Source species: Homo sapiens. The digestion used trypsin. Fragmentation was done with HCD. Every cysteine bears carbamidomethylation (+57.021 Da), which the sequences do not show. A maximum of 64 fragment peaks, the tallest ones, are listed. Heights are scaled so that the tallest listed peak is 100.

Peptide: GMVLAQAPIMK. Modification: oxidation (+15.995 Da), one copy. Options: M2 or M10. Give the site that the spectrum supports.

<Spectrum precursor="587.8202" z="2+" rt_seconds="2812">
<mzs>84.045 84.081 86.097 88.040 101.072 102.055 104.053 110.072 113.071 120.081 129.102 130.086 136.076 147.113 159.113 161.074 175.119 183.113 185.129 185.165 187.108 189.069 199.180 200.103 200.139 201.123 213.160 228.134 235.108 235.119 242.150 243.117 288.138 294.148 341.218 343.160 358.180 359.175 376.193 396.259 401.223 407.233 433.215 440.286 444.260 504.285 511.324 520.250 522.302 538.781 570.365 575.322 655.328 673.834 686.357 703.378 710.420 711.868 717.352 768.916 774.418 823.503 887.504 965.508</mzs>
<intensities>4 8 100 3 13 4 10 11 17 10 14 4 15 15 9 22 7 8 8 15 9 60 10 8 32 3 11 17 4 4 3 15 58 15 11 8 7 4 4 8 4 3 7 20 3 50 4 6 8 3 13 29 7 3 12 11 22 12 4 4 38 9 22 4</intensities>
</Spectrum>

The site is M10, and the peptide is written GMVLAQAPIM[+15.9949]K. The ions b2 at 189.069, b3 at 288.138 and y4 at 504.285 fit M10 and not M2.

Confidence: near certain
Fragment annotation: y1 147.113 | y2 294.148 | y3 407.233 | y4 504.285 | y5 575.322 | y6 703.378 | y7 774.418 | y8 887.504 | b2 189.069 | b3 288.138 | b4 401.223 | y1-18 129.102 | y1-17 130.086 | y4-64 440.286 | y5-64 511.324 | y6-17 686.357 | y7-64 710.420 | y8-64 823.503 | a2 161.074 | int. LA 185.129 | int. VL-28 185.165 | int. AQ 200.103 | int. VL 213.160 | int. PIM[+15.9949] 358.180 | imm(Q-17) 84.045 | imm(K-17) 84.081 | imm(L/I) 86.097 | imm(Q) 101.072 | imm(M) 104.053